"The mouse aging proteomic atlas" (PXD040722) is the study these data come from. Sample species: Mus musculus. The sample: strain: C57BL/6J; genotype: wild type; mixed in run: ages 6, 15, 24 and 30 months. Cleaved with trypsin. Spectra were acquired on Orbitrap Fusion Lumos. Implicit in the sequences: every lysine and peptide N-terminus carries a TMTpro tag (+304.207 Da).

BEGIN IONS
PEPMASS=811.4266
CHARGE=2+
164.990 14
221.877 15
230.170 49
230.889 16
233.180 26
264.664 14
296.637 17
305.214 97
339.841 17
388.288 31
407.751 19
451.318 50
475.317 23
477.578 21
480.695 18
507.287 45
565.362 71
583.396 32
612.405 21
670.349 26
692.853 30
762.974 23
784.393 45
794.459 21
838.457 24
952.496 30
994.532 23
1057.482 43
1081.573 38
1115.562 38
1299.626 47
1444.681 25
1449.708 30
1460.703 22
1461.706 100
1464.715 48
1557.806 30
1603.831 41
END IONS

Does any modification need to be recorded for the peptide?
Reportable modification: yes; oxidation on W1.

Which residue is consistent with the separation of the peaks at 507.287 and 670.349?
Gap: 163.062 | Match: tyrosine (Y) | Residue mass: 163.063

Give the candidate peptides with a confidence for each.
W[+15.9949]YNGTDNK
Conf.: probable, 90%

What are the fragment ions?
305.214 tag ion
451.318 y1
507.287 b1
565.362 y2
670.349 b2
784.393 b3
838.457 y5
952.496 y6
1057.482 b6
1115.562 y7

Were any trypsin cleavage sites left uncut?
The peptide contains none.

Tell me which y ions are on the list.
y1, y2, y5, y6 and y7.

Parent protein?
Aspartate aminotransferase, cytoplasmic (Got1, P05201), residues 123 to 130.